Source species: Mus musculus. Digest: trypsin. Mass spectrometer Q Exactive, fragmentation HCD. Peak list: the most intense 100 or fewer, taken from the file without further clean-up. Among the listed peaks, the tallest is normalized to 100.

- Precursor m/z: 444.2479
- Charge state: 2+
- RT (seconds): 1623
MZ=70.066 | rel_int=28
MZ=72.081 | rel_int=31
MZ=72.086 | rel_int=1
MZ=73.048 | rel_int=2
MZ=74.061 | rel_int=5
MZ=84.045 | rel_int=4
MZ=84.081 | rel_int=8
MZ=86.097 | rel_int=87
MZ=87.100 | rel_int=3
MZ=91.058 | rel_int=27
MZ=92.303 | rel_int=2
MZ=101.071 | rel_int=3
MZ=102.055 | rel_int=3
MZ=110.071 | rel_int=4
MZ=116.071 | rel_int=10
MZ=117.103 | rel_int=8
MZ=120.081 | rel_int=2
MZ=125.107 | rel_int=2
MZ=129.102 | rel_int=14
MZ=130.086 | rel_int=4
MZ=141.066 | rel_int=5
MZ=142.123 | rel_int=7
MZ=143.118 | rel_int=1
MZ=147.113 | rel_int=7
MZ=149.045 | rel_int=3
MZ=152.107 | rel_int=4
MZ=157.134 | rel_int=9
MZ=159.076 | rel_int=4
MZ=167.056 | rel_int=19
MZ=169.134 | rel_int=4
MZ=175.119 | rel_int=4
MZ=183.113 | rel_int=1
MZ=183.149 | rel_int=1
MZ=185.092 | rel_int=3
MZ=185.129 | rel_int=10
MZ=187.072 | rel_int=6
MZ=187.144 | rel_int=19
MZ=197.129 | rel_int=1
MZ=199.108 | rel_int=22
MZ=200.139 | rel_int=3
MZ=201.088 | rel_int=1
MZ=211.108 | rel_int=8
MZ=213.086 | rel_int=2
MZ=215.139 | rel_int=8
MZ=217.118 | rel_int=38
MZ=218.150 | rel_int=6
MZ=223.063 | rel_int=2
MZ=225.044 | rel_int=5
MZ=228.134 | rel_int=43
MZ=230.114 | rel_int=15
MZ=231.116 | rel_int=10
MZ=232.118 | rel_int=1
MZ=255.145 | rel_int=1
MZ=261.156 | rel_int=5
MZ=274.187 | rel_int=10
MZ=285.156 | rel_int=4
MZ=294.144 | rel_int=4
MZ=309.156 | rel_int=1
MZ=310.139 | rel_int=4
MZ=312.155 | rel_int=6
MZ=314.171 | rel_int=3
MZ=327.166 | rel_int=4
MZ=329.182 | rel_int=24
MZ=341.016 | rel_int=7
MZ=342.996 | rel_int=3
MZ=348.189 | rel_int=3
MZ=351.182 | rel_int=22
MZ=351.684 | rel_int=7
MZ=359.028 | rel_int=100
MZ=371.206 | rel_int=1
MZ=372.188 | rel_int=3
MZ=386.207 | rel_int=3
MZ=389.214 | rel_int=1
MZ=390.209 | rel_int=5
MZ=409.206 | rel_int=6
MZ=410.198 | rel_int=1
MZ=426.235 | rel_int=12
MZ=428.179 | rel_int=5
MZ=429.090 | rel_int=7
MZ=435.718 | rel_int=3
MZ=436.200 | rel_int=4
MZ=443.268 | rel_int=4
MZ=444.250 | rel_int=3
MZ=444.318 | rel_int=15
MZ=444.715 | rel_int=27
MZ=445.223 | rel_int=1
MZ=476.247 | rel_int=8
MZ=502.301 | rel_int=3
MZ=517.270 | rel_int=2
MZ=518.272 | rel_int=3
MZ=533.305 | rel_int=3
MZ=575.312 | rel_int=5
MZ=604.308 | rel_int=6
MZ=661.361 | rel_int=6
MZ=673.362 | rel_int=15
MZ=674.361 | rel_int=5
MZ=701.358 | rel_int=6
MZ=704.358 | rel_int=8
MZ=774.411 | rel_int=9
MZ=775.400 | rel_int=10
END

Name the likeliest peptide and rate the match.
LTGNLQNK
Certainty: highly likely

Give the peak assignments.
86.097 immonium L/I; 187.144 a2; 673.362 y6; 129.102 y1-H2O; 774.411 y7; 84.081 immonium K-NH3; 215.139 b2; 147.113 y1; 74.061 immonium T; 674.361 y6 isotope; 261.156 y2; 84.045 immonium Q-NH3; 130.086 y1-NH3; 87.100 immonium L/I isotope; 502.301 y4; 101.071 immonium Q; 372.188 y3-NH3; 386.207 b4; 444.250 precursor++; 389.214 y3; 197.129 b2-H2O; 371.206 y3-H2O

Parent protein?
Metadherin (Mtdh, F6QHD1), residues 386 to 393.

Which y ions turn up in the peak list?
y1, y2, y3, y4, y6 and y7.